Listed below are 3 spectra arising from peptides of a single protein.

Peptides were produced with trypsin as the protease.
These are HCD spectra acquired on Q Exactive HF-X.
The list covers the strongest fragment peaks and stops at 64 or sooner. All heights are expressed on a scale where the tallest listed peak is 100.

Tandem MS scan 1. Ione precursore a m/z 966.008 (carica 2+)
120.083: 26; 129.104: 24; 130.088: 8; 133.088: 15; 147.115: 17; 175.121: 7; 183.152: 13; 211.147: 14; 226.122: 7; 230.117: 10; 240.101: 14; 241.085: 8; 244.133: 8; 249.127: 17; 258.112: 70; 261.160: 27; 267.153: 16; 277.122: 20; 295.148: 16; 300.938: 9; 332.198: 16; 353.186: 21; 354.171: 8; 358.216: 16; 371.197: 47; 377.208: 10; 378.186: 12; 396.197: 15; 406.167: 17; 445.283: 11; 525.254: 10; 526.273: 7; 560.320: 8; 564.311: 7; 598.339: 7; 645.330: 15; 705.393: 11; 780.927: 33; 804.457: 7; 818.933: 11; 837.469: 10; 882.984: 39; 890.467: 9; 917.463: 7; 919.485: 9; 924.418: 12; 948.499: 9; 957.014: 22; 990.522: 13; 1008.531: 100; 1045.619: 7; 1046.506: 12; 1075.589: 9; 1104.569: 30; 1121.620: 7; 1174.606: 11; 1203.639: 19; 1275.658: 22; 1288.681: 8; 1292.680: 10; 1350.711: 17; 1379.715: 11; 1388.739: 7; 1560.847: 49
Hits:
  FFTFLTKEEIDDLANK | 0.99
Fragment ions:
120.083: 26 "F immonium"; 129.104: 24 "y1-H2O"; 130.088: 8 "y1-NH3"; 133.088: 15 "unknown"; 147.115: 17 "y1"; 175.121: 7 "unknown"; 183.152: 13 "unknown"; 211.147: 14 "unknown"; 226.122: 7 "unknown"; 230.117: 10 "unknown"; 240.101: 14 "unknown"; 241.085: 8 "unknown"; 244.133: 8 "y2-NH3"; 249.127: 17 "unknown"; 258.112: 70 "unknown"; 261.160: 27 "y2"; 267.153: 16 "a2"; 277.122: 20 "unknown"; 295.148: 16 "b2"; 300.938: 9 "unknown"; 332.198: 16 "y3"; 353.186: 21 "unknown"; 354.171: 8 "unknown"; 358.216: 16 "unknown"; 371.197: 47 "unknown"; 377.208: 10 "unknown"; 378.186: 12 "b3-H2O"; 396.197: 15 "b3"; 406.167: 17 "unknown"; 445.283: 11 "y4"; 525.254: 10 "b4-H2O"; 526.273: 7 "unknown"; 560.320: 8 "y5"; 564.311: 7 "unknown"; 598.339: 7 "unknown"; 645.330: 15 "unknown"; 705.393: 11 "unknown"; 780.927: 33 "unknown"; 804.457: 7 "unknown"; 818.933: 11 "y14^2+"; 837.469: 10 "unknown"; 882.984: 39 "unknown"; 890.467: 9 "unknown"; 917.463: 7 "y8"; 919.485: 9 "unknown"; 924.418: 12 "unknown"; 948.499: 9 "unknown"; 957.014: 22 "precursor-H2O^2+"; 990.522: 13 "unknown"; 1008.531: 100 "unknown"; 1045.619: 7 "unknown"; 1046.506: 12 "y9"; 1075.589: 9 "unknown"; 1104.569: 30 "unknown"; 1121.620: 7 "unknown"; 1174.606: 11 "y10"; 1203.639: 19 "unknown"; 1275.658: 22 "y11"; 1288.681: 8 "unknown"; 1292.680: 10 "unknown"; 1350.711: 17 "unknown"; 1379.715: 11 "unknown"; 1388.739: 7 "y12"; 1560.847: 49 "unknown"
Likely co-fragmented peptide: QEIPLFVNADVTNITEK (2+, m/z 966.02): 258.112: b2; 371.197: b3; 377.208: y3; 804.457: y7; 919.485: y8; 990.522: y9; 1104.569: y10; 1203.639: y11; 1350.711: y12; 1560.847: y14

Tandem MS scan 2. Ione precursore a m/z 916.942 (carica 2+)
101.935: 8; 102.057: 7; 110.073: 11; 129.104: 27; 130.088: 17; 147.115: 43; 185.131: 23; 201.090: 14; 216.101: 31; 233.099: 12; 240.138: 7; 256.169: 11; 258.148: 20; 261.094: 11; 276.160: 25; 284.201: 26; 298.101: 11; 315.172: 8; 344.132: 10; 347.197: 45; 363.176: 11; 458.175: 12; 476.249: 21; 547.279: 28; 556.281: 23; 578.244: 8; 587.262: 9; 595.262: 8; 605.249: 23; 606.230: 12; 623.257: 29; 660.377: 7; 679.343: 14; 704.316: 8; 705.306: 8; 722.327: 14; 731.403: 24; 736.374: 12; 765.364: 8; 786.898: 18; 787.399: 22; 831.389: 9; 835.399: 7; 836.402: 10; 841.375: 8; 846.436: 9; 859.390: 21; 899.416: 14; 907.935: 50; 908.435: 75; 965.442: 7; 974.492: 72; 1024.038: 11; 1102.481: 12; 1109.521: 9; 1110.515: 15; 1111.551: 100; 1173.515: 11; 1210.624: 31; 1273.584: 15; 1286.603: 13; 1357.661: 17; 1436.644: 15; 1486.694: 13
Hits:
  EMTNFVHGADALAEAEK | 0.99
Fragment ions:
101.935: 8 "unknown"; 102.057: 7 "a1"; 110.073: 11 "H immonium"; 129.104: 27 "y1-H2O"; 130.088: 17 "y1-NH3"; 147.115: 43 "y1"; 185.131: 23 "AL internal"; 201.090: 14 "AE internal"; 216.101: 31 "TN internal"; 233.099: 12 "a2"; 240.138: 7 "unknown"; 256.169: 11 "ALA internal"; 258.148: 20 "y2-H2O"; 261.094: 11 "b2"; 276.160: 25 "y2"; 284.201: 26 "unknown"; 298.101: 11 "unknown"; 315.172: 8 "unknown"; 344.132: 10 "b3-H2O"; 347.197: 45 "y3"; 363.176: 11 "unknown"; 458.175: 12 "b4-H2O"; 476.249: 21 "unknown"; 547.279: 28 "y5"; 556.281: 23 "y11^2+"; 578.244: 8 "unknown"; 587.262: 9 "b11^2+"; 595.262: 8 "a5"; 605.249: 23 "b5-H2O"; 606.230: 12 "b5-NH3"; 623.257: 29 "b5"; 660.377: 7 "unknown"; 679.343: 14 "unknown"; 704.316: 8 "b6-H2O"; 705.306: 8 "b6-NH3"; 722.327: 14 "b6"; 731.403: 24 "y7"; 736.374: 12 "y14^2+"; 765.364: 8 "unknown"; 786.898: 18 "y15^2+"; 787.399: 22 "y15^2+ isotope"; 831.389: 9 "a7"; 835.399: 7 "unknown"; 836.402: 10 "unknown"; 841.375: 8 "b7-H2O"; 846.436: 9 "y8"; 859.390: 21 "b7"; 899.416: 14 "unknown"; 907.935: 50 "precursor-H2O^2+"; 908.435: 75 "precursor-NH3^2+"; 965.442: 7 "unknown"; 974.492: 72 "y10"; 1024.038: 11 "unknown"; 1102.481: 12 "b10"; 1109.521: 9 "unknown"; 1110.515: 15 "unknown"; 1111.551: 100 "y11"; 1173.515: 11 "b11"; 1210.624: 31 "y12"; 1273.584: 15 "unknown"; 1286.603: 13 "b12"; 1357.661: 17 "unknown"; 1436.644: 15 "unknown"; 1486.694: 13 "b14"

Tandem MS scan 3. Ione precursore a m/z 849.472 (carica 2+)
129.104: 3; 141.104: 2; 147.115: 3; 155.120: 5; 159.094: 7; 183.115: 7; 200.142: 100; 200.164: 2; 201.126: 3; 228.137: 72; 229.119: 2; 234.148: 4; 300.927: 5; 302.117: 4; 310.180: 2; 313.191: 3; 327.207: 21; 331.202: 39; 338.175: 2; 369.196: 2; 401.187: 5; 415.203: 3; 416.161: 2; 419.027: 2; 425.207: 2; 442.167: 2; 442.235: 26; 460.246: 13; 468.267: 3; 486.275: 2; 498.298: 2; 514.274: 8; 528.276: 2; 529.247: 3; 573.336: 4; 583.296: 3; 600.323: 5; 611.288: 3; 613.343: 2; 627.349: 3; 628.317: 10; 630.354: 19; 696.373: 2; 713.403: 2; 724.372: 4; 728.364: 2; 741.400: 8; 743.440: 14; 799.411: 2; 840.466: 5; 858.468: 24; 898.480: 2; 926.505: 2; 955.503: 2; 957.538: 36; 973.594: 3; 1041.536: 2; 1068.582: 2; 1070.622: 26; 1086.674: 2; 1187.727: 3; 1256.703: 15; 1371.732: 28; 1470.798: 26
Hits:
  NIVDWLVDLGIEPSK | 0.99
Fragment ions:
129.104: 3 "y1-H2O"; 141.104: 2 "unknown"; 147.115: 3 "y1"; 155.120: 5 "unknown"; 159.094: 7 "W immonium"; 183.115: 7 "unknown"; 200.142: 100 "a2"; 200.164: 2 "unknown"; 201.126: 3 "unknown"; 228.137: 72 "b2"; 229.119: 2 "unknown"; 234.148: 4 "y2"; 300.927: 5 "unknown"; 302.117: 4 "DW internal"; 310.180: 2 "b3-NH3"; 313.191: 3 "y3-H2O"; 327.207: 21 "b3"; 331.202: 39 "y3"; 338.175: 2 "unknown"; 369.196: 2 "unknown"; 401.187: 5 "VDW internal"; 415.203: 3 "DWL internal"; 416.161: 2 "unknown"; 419.027: 2 "unknown"; 425.207: 2 "b4-NH3"; 442.167: 2 "unknown"; 442.235: 26 "b4"; 460.246: 13 "y4"; 468.267: 3 "unknown"; 486.275: 2 "unknown"; 498.298: 2 "unknown"; 514.274: 8 "IVDW internal"; 528.276: 2 "unknown"; 529.247: 3 "unknown"; 573.336: 4 "y5"; 583.296: 3 "unknown"; 600.323: 5 "a5"; 611.288: 3 "b5-NH3"; 613.343: 2 "unknown"; 627.349: 3 "unknown"; 628.317: 10 "b5"; 630.354: 19 "y6"; 696.373: 2 "unknown"; 713.403: 2 "a6"; 724.372: 4 "b6-NH3"; 728.364: 2 "unknown"; 741.400: 8 "b6"; 743.440: 14 "y7"; 799.411: 2 "unknown"; 840.466: 5 "b7"; 858.468: 24 "y8"; 898.480: 2 "unknown"; 926.505: 2 "unknown"; 955.503: 2 "b8"; 957.538: 36 "y9"; 973.594: 3 "unknown"; 1041.536: 2 "unknown"; 1068.582: 2 "b9"; 1070.622: 26 "y10"; 1086.674: 2 "unknown"; 1187.727: 3 "unknown"; 1256.703: 15 "y11"; 1371.732: 28 "y12"; 1470.798: 26 "y13"

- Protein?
  Tyrosine--tRNA ligase (tyrS, A0A2R8A3N8, Carnobacterium divergens).

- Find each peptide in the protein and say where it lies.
  FFTFLTKEEIDDLANK (269-284), EMTNFVHGADALAEAEK (301-317), NIVDWLVDLGIEPSK (353-367).

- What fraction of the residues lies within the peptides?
  48 of the 419 residues, or 11%.